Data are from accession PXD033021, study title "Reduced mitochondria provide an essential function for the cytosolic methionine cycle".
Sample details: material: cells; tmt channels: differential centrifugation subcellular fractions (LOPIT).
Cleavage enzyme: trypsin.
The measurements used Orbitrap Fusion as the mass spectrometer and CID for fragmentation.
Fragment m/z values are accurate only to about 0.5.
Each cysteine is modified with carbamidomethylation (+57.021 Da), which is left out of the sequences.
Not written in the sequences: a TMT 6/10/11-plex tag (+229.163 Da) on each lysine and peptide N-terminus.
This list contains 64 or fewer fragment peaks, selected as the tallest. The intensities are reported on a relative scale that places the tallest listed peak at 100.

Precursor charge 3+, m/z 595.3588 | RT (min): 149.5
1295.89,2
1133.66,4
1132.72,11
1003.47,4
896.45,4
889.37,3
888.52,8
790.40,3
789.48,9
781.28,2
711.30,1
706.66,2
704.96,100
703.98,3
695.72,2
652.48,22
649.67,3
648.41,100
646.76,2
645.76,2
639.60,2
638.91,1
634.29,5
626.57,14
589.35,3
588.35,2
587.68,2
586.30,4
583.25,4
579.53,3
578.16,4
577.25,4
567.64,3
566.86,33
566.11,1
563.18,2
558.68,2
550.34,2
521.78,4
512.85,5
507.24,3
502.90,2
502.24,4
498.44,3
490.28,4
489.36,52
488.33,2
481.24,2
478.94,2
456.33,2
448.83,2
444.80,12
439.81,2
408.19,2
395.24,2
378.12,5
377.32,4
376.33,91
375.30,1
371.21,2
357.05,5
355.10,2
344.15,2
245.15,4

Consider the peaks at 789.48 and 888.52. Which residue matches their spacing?
Here the gap is 99.04, a match for valine (V) with its residue mass of 99.07.

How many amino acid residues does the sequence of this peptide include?
11 residues in total.

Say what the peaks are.
- y1, 376.33
- y2, 489.36
- y3, 652.48
- y5, 896.45
- y6(2+), 498.44
- b4, 626.57
- b5, 789.48
- b5(2+), 395.24
- b6, 888.52
- b6(2+), 444.80
- b7, 1003.47
- b7(2+), 502.24
- b8, 1132.72
- b8(2+), 566.86
- b9, 1295.89
- b9(2+), 648.41
- b10(2+), 704.96
- b9-H2O(2+), 639.60
- y1+i, 377.32
- y2+i, 490.28
- b5+i, 790.40
- b6+i, 889.37
- b8+i, 1133.66

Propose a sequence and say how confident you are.
LIAVYVDEYLK
Assignment confidence: 99%

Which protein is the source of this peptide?
Cullin 1 (PAPYR_2292, A0ABQ8UQZ9), residues 435 to 445.